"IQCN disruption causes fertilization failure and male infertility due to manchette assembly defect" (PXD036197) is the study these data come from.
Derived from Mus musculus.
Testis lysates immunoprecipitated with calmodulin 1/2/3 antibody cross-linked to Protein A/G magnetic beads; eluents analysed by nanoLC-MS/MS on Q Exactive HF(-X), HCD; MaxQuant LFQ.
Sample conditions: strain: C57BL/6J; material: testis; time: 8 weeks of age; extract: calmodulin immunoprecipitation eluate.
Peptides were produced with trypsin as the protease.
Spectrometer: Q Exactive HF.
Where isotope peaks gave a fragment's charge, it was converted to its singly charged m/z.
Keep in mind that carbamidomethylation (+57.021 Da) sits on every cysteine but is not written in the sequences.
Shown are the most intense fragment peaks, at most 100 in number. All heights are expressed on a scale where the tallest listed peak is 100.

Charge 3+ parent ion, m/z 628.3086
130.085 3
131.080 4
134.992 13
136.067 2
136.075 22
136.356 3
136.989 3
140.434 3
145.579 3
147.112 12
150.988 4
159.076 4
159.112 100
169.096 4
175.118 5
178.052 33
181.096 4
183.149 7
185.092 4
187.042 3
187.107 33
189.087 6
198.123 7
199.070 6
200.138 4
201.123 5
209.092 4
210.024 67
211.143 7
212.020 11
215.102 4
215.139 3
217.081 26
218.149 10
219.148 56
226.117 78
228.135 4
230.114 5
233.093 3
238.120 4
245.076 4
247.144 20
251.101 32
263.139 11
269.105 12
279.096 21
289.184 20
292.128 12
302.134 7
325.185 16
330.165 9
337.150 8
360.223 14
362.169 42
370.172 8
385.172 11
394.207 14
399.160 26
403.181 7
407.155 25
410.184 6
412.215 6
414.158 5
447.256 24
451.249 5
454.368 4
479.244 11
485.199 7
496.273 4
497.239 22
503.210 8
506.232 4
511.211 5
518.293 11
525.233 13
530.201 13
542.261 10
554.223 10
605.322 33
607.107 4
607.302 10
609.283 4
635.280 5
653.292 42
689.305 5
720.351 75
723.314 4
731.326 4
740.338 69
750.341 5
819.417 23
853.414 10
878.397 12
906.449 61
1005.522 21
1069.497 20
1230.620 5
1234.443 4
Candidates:
1) FVDYQPQVSVDSASAAAK	0.99
PTMs: none | Elemental formula: C83H127N21O29 | Monoisotopic mass: 1881.9109 Da | Bonds covered: 16 of 17 | Source protein: Acrosomal protein KIAA1210 (Kiaa1210, E9Q0C6) | Species: Mus musculus | Cleavage: one end was not made by the enzyme
Matched peaks: 130.09 [y1-17], 136.08 [immonium Y], 147.11 [y1], 200.14 [y2-18], 201.12 [y2-17], 218.15 [y2], 219.15 [a2], 230.11 [ASA internal], 247.14 [b2], 289.18 [y3], 302.13 [SVD internal], 325.19 [PQV internal], 360.22 [y4], 362.17 [b3], 407.16 [DYQ internal], 412.22 [PQVS internal], 447.26 [y5], 497.24 [a4], 518.29 [y6], 525.23 [b4], 605.32 [y7], 607.30 [y13-17^2], 635.28 [b5-18], 653.29 [b5], 720.35 [y8], 750.34 [b6], 819.42 [y9], 878.40 [b7], 906.45 [y10], 1005.52 [y11], 1230.62 [y13]